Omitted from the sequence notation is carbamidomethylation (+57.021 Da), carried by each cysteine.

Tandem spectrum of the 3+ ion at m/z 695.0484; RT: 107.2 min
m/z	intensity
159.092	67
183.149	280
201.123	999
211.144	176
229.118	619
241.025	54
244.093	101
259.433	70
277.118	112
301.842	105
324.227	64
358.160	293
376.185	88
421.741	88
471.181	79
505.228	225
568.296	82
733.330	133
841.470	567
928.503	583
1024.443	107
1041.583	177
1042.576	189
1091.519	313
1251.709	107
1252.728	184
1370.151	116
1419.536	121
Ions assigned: y8 (841.470), y9 (928.503), y10 (1041.583), y12 (1251.709), b2 (229.118), b3 (358.160), b4 (505.228), b6 (733.330), a2 (201.123), internal-PI-CO (183.149), internal-PI (211.144), internal-EF (277.118), internal-PII (324.227), internal-FID (376.185)
Likeliest peptide: DIEFIDVPIISPNGDVLVK - 0.90
Mods: none
Chemical formula: C96H155N21O30
Monoisotopic mass: 2082.1249 Da
Precursor error: -0.7 ppm
Cleavages seen: 8 of 18
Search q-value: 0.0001
Protein: ABC transporter domain-containing protein (SMACR_02437, A0A8S8ZUR2)
Location: 468-486
Species: Sordaria macrospora
Observed mass: 2082.123 Da
Order not shown by the fragments: D1-I2, I5-D6, P8-I9, P12-K19

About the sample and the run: The biological material was derived from Sordaria macrospora. The sample: strain: R19027 (wild type); genotype: wild type; genome: PRJNA391581; material: mycelium; time: 7 days; medium: BMM liquid medium; method: trypsin digestion, pH 8. The peptides come from proteins digested with trypsin.